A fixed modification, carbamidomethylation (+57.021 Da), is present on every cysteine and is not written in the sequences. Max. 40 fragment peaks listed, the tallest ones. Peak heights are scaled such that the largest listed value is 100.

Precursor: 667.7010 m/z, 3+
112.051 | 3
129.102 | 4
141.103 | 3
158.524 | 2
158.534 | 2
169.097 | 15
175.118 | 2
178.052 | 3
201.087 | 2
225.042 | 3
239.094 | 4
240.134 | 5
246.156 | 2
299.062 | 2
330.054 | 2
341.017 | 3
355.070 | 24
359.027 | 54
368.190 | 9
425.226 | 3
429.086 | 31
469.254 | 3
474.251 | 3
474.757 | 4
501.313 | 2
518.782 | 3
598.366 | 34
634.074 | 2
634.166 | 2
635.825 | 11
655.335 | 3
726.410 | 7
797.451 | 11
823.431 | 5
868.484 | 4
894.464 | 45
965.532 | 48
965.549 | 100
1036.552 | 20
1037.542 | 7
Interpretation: APAKESAPAAAAPAAQPALAAR
ID confidence: 0.99
PTMs: none; Molecular formula: C87H145N27O27; Precursor error: +0.4 ppm; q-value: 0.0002; From protein: Dihydrolipoyllysine-residue succinyltransferase component of 2-oxoglutarate dehydrogenase complex (sucB, P0AFG7); Observed mass: 2000.081 Da; Stretches of unproven order: K4-A7, P8-A9, A15-Q16, A18-A20
Identified fragments:
- a2, 141.103
- b2, 169.097
- y1, 175.118
- b3, 240.134
- y2, 246.156
- b8-17^2, 368.190
- b11-18^2, 474.251
- y5, 501.313
- b12^2, 518.782
- y6, 598.366
- b7, 655.335
- y8, 797.451
- b9, 823.431
- y9, 868.484
- b10, 894.464
- y21^2, 965.532
- y10, 965.549
- b12, 1036.552

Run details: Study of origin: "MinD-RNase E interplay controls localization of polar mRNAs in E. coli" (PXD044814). Taxonomy: Escherichia coli. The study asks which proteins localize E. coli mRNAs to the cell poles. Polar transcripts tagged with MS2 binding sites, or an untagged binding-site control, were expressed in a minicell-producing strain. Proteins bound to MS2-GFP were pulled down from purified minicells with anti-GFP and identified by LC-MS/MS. Sample details: strain: chi1488 (minicell-producing); material: minicells (cell poles); extract: anti-GFP pull-down of MS2-GFP-bound RNA, on-bead tryptic digest. Protease used: trypsin. Run on Q Exactive Plus. Peaks come from MaxQuant's processed lists, in which most multiply charged fragments are given as 1+.